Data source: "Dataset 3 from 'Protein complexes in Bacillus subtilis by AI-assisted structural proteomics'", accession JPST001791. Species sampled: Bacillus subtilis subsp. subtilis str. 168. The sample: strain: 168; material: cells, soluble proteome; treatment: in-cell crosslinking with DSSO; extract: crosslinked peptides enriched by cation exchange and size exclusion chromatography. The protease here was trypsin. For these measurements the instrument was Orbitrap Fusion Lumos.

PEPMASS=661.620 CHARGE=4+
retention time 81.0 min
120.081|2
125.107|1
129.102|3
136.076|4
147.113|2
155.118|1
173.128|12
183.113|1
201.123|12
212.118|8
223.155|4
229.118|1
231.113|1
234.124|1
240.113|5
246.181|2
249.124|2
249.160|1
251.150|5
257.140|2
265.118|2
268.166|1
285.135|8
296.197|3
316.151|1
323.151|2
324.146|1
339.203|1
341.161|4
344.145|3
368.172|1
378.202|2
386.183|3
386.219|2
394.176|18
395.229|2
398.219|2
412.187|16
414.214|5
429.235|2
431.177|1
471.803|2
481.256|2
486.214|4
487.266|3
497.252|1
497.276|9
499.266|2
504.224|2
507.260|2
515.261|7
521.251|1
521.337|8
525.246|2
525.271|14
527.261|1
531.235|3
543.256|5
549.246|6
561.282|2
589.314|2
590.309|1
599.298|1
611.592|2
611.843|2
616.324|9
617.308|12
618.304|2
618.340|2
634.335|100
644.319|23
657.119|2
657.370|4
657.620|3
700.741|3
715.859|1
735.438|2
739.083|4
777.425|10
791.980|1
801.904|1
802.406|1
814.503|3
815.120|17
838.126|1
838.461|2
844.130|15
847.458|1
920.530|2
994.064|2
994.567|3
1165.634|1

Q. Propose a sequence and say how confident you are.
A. LSLDDLFEQIKQGDVKDINLIVK [confident, 99%]

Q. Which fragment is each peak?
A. immonium F (120.081); y1-H2O (129.102); y1 (147.113); a2 (173.128); b2-H2O (183.113); b2 (201.123); y2 (246.181); b3-H2O (296.197); int SLD (316.151); int LDD (344.145); b4 (429.235); int SLDD (431.177); y8(2+) (471.803); y9(2+) (521.337); y21(4+) (611.592); y21(4+) iso1 (611.843); precursor-H2O(4+) (657.119); precursor-NH3(4+) (657.370); precursor-NH3(4+) iso1 (657.620); y18(3+) (700.741); y13(2+) (735.438); y19(3+) (739.083); y20(3+) (777.425); y14(2+) (791.980); b14(2+) (801.904); b14(2+) iso1 (802.406); y7 (814.503); y21(3+) (815.120); y22(3+) (844.130); y16(2+) (920.530); y17(2+) (994.064); y17(2+) iso1 (994.567); y20(2+) (1165.634)